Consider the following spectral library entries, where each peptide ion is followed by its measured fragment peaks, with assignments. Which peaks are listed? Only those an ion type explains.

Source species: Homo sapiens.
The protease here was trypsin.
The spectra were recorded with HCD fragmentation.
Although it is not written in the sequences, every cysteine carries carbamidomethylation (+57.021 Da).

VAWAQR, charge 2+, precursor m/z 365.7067
143.1190 40 a2
159.0927 23 immonium W
171.1133 17 b2
175.1204 9 y1
258.1249 5 int. AW
272.1387 22 y4-NH3++
303.1791 7 y2
374.2170 49 y3
560.2981 100 y4
631.3352 59 y5
Probability correct: 99%

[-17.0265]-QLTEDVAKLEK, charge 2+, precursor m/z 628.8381
129.1022 39 y1-H2O
130.0861 31 y1-NH3
147.1124 42 y1
197.1279 23 a2
203.1018 19 int. TE-CO
213.0862 17 int. TE-H2O
225.1226 17 b2
231.0971 34 int. TE
258.1443 23 y2-H2O
276.1550 32 y2
298.1754 13 a3
308.1586 21 b3-H2O
326.1704 64 b3
328.1129 14 int. TED-H2O
346.1233 61 int. TED
389.2385 51 y3
437.2023 23 b4-H2O
455.2125 12 b4
457.2527 16 y8-H2O++
466.2550 21 y8++
516.7809 58 y9++
517.3356 26 y4
552.2274 24 b5-H2O
570.2390 69 b5
588.3702 95 y5
619.8359 37 precursor-H2O++
669.3066 28 b6
687.4390 66 y6
740.3479 15 b7
784.4578 12 y7-H2O
802.4655 100 y7
913.4983 12 y8-H2O
931.5070 46 y8
963.5115 13 b9-H2O
981.5218 19 b9
1032.5598 20 y9
1110.5615 26 b10
Probability correct: 99%

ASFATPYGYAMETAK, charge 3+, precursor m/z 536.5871
120.0815 34 immonium F
129.1029 7 y1-H2O
130.0869 5 y1-NH3
131.0821 10 a2
136.0763 100 immonium Y
147.1134 9 y1
159.0770 8 b2
173.0928 5 int. AT
191.1184 5 int. FA-CO
193.0980 19 int. YG-CO
207.1137 14 int. SF-CO
218.1507 8 y2
219.1136 6 int. FA
221.0930 6 int. YG
233.1293 24 int. PY-CO
235.1087 9 int. SF
261.1245 11 int. PY
288.1354 15 b3-H2O
306.1462 6 b3
318.1461 12 int. PYG
319.1988 23 y3
430.2313 9 y4-H2O
448.2421 16 y4
460.2216 11 b5-H2O
478.2313 5 b5
557.2741 11 b6-H2O
579.2829 42 y5
650.3204 61 y6
777.3600 8 b8-H2O
813.3842 10 y7
870.4055 36 y8
1033.4696 12 y9
1130.5233 6 y10
Probability correct: 99%